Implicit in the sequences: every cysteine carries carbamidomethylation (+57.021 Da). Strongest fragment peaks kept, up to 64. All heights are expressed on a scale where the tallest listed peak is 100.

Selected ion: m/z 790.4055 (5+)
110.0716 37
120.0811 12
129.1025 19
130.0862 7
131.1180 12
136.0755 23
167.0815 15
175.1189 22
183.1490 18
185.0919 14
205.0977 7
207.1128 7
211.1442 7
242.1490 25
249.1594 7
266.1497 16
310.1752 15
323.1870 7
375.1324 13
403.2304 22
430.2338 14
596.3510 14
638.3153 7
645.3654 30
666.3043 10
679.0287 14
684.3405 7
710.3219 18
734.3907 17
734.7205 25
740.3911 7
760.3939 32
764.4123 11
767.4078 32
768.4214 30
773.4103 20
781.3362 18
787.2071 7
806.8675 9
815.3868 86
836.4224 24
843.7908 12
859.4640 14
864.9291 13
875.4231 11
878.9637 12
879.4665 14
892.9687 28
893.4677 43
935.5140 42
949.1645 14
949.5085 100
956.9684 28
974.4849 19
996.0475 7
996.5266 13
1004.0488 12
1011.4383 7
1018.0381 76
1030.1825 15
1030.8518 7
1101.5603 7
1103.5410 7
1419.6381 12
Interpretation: LEAERFENLREIGNLLHPSVPISNDEDVDNKVER picked at isotope +1 (strong, 90%)
Modified residues: none
Molecular formula: C169H272N50O59
Calculated monoisotopic mass: 3945.9821 Da
Explained intensity: 64%
Bonds covered: 16 of 33
Protein match: Serine--tRNA ligase, cytoplasmic (SARS1, P49591)
Organism: Homo sapiens
Observed mass: 3946.991 Da (M+1 peak)
Interpreted peaks: immonium H 110.07, immonium F 120.08, internal-PS-H2O 167.08, y1 175.12, internal-PI-CO 183.15, internal-PS 185.09, internal-PI 211.14, y5++ 323.19, y3 403.23, y7++ 430.23, y17+++ 638.32, y5 645.37, b17+++ 679.03, y12++ 710.32, b19+++ 740.39, y6 760.39, b20+++ 773.41, y14-NH3++ 806.87, y14++ 815.39, b14++ 836.42, y7 859.46, y15++ 864.93, b7 875.42, b15++ 892.97, b15++ iso1 893.47, y25+++ 949.16, b16++ 949.51, y17++ 956.97, y8 974.48, b17++ 1018.04, b27+++ 1030.18, b29+++ 1101.56, y9 1103.54, y12 1419.64

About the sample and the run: Sample origin: Homo sapiens. Digest: trypsin. Fragmentation was carried out by HCD.